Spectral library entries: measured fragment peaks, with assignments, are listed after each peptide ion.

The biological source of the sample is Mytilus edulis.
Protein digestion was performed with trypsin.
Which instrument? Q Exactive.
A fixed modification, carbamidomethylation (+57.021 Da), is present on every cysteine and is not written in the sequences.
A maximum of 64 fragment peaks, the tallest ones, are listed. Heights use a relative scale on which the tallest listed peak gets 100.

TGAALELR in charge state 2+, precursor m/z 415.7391
- 70.065 21
- 72.081 20
- 74.060 21 a1
- 84.044 12 imm(E-18)
- 84.081 20
- 86.096 100 imm(L/I)
- 87.055 4
- 101.071 6
- 102.055 5 imm(E)
- 104.053 5
- 110.071 24
- 115.086 3
- 120.080 16
- 128.106 3
- 129.066 4
- 129.102 25
- 130.064 2
- 130.086 7
- 131.081 7 a2
- 131.117 8
- 136.075 12
- 147.112 10
- 157.133 3
- 158.091 4 y1-17
- 159.076 25 b2
- 159.090 2
- 169.097 2
- 169.133 3
- 173.128 27
- 175.118 21 y1
- 185.091 3
- 185.128 2
- 185.164 10
- 201.122 9
- 204.133 4
- 207.112 3
- 213.159 3
- 225.122 2
- 230.113 9 b3
- 240.133 11
- 242.148 3
- 243.133 4
- 258.143 8
- 271.175 3 y2-17
- 272.172 2
- 273.134 8
- 274.185 5
- 276.154 4
- 288.201 12 y2
- 289.159 3
- 301.128 3
- 402.244 8
- 428.283 3
- 473.281 19
- 530.327 12 y4
- 531.299 8
- 572.351 11
- 589.354 6
- 601.364 13 y5
- 618.318 5
- 629.370 4
- 672.398 8 y6
- 694.364 8
- 729.420 7 y7
How sure: near certain, 99%

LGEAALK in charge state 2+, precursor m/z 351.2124
- 56.050 3
- 69.070 4
- 70.065 21
- 72.081 12
- 74.060 13
- 84.045 12 imm(E-18)
- 84.081 15 imm(K-17)
- 86.096 100 imm(L/I)
- 88.039 2
- 101.071 4
- 102.055 6 imm(E)
- 107.049 3
- 110.071 19
- 112.087 3
- 115.086 2
- 120.080 16
- 127.086 4
- 129.102 18 y1-18
- 130.086 8 y1-17
- 136.075 36
- 141.065 2
- 143.117 4 a2
- 147.112 11 y1
- 155.081 4
- 156.113 2
- 158.092 2
- 159.076 2
- 167.092 2
- 171.112 4 b2
- 175.118 18
- 181.060 3
- 187.071 4
- 187.143 4
- 193.096 10
- 195.087 3
- 199.180 2
- 207.112 8
- 215.139 2
- 221.103 2
- 258.108 7 internal GEA
- 260.196 8 y2
- 271.176 2
- 272.123 2 internal EAA
- 288.201 10
- 293.136 2
- 304.160 2
- 311.148 5
- 320.655 8
- 325.145 3
- 329.145 8 internal GEAA
- 329.192 7
- 329.660 6
- 331.234 3 y3
- 375.232 3
- 389.249 3
- 397.208 2
- 402.269 6 y4
- 414.233 3
- 426.246 2
- 460.290 2
- 466.250 3
- 531.313 3 y5
- 538.297 2
- 588.333 20 y6
How sure: near certain, 99%

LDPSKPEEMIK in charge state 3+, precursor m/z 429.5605
- 98.984 6
- 102.055 4 imm(E)
- 104.053 5 imm(M)
- 110.071 7
- 120.081 7
- 129.102 100 y1-18
- 130.086 26 y1-17
- 136.075 4
- 138.091 4
- 147.112 30 y1
- 157.097 13
- 157.133 19
- 173.128 9
- 175.118 10
- 183.112 42
- 185.092 17
- 185.127 6
- 197.128 3
- 198.124 7
- 199.107 6
- 201.123 51 a2
- 213.086 4
- 215.138 12
- 216.136 21
- 217.136 4
- 226.117 4
- 227.102 12
- 229.118 25 b2
- 243.132 6
- 260.196 12 y2
- 288.203 6
- 300.154 4
- 313.186 12 internal PSK
- 353.522 15 y9^3
- 356.144 28 internal PEE
- 359.027 8
- 362.185 5
- 363.144 4
- 373.690 5 y6^2
- 378.235 4
- 391.235 7 y3
- 417.245 6
- 437.736 5 y7^2
- 459.192 5
- 481.253 6 y8^2
- 487.185 28 internal PEEM
- 520.278 7 y4
- 522.314 9
- 529.779 19 y9^2
- 545.302 16
- 572.277 8
- 600.268 12 internal PEEMI
- 615.276 4
- 649.320 5 y5
- 658.389 20
- 673.385 4
- 728.369 8 y6-18
- 745.418 24
- 746.372 86 y6
- 748.367 5
- 799.363 10
- 864.461 3
- 874.468 14 y7
- 961.502 19 y8
How sure: near certain, 99%

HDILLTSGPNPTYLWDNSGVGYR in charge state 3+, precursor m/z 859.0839
- 181.097 13 internal PT-18
- 183.112 5
- 185.091 9
- 197.127 6
- 199.107 11 internal PT
- 201.122 49 internal DI-28
- 212.101 6 internal PN
- 229.117 41 internal DI
- 253.091 14 b2
- 269.124 13 internal GPN
- 280.987 6
- 286.138 60
- 327.164 13
- 328.148 6
- 348.159 6 b3-18
- 366.176 13 b3
- 374.600 7
- 399.185 10
- 427.923 8
- 432.243 9
- 479.261 30 b4
- 562.248 10
- 592.340 29 b5
- 697.320 15
- 752.364 52 y7
- 780.424 14 b7
- 801.417 9
- 837.431 32 b8
- 867.380 63 y8
- 868.398 11
- 939.422 11
- 957.437 17
- 990.519 11
- 1048.532 32 b10
- 1053.469 100 y9
- 1056.486 9
- 1166.557 64 y10
- 1228.615 12 b12-18
- 1240.551 11
- 1329.590 11 y11
- 1330.626 14
- 1345.585 10
- 1501.697 10
- 1707.857 12
- 1708.832 11 b15
- 1768.537 10
- 2451.242 10
How sure: very likely, 90%